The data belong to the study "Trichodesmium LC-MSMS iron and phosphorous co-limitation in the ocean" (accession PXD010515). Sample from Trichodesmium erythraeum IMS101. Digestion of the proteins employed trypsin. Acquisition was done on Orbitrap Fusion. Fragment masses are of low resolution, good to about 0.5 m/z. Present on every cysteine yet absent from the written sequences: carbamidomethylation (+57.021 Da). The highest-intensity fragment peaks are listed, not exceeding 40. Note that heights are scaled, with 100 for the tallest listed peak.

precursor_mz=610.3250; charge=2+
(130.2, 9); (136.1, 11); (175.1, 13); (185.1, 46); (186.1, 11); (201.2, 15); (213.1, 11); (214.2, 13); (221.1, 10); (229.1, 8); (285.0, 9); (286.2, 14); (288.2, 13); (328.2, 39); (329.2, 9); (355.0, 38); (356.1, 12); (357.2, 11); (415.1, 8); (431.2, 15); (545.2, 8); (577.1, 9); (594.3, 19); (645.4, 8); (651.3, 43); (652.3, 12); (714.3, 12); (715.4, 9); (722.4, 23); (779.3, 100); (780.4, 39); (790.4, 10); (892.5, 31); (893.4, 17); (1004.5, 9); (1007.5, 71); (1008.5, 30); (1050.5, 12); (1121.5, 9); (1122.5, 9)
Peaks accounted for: {"y1 +R": 175.1, "y5": 431.2, "y6 +Y": 594.3, "y7 +G": 651.3, "y8 +A": 722.4, "y9 +G": 779.3, "y10 +L": 892.5, "y11 +D": 1007.5, "b2 +VI": 213.1, "b3 +D": 328.2, "y2-NH3": 229.1, "a2": 185.1, "imm. Y": 136.1, "y7 isotope": 652.3, "y9 isotope": 780.4, "y10 isotope": 893.4, "y11 isotope": 1008.5}
Possible peptides:
1) VIDLGAGYGGAAR (0.99)
Mods: none
Molecular formula: C53H86N16O17
Theoretical neutral mass: 1218.6357 Da
Mass error: -0.2 ppm
Explained intensity: 66%
Backbone bonds with an ion: 8 of 12
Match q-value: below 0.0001
From protein: Methyltransferase type 11 (Tery_2447, Q112B5)
Residues: 66-78
Residues the ladder does not order: V1-I2, G9-A12